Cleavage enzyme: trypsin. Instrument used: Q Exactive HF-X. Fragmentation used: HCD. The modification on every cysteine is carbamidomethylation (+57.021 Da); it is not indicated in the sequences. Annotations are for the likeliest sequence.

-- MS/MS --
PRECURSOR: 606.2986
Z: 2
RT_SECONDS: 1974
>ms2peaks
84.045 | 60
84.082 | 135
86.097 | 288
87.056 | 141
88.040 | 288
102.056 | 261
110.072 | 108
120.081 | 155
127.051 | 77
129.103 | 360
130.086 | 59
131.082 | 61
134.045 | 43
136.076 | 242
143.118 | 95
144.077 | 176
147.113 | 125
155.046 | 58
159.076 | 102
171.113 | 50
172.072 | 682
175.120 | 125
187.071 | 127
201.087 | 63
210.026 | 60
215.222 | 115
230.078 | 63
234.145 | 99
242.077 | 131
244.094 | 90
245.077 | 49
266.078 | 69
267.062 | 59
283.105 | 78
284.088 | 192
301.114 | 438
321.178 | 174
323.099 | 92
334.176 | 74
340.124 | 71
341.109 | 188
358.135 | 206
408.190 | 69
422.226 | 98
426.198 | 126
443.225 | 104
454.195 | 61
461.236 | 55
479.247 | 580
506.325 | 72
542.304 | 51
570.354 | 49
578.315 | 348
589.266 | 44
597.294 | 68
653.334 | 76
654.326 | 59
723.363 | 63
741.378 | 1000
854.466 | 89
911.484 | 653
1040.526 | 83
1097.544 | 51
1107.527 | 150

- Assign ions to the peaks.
  y1 +K 147.113; y2 +S 234.145; y3 +S 321.178; y4 +T 422.226; y5 +G 479.247; y6 +V 578.315; y7 +Y 741.378; y8 +I 854.466; y9 +G 911.484; y10 +E 1040.526; y11 +G 1097.544; b2 +NG 172.072; b3 +E 301.114; b4 +G 358.135; y1-H2O 129.103; y1-NH3 130.086; y5-H2O 461.236; y7-H2O 723.363; b2-NH3 155.046; b3-H2O 283.105; b3-NH3 284.088; b4-H2O 340.124; b4-NH3 341.109; b5-NH3 454.195; a1 87.056; a2 144.077; parent-H2O++ 597.294; int. GT-CO 131.082; int. GI-CO 143.118; int. GT 159.076; int. GI 171.113; int. GE 187.071; int. GEG 244.094; int. GIY 334.176; immonium E-H2O 84.045; immonium K-NH3 84.082; immonium L/I 86.097; immonium E 102.056; immonium Y 136.076

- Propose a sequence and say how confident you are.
  1. NGEGIYVGTSSK [near certain, 99%]

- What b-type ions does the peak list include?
  b2, b3 and b4.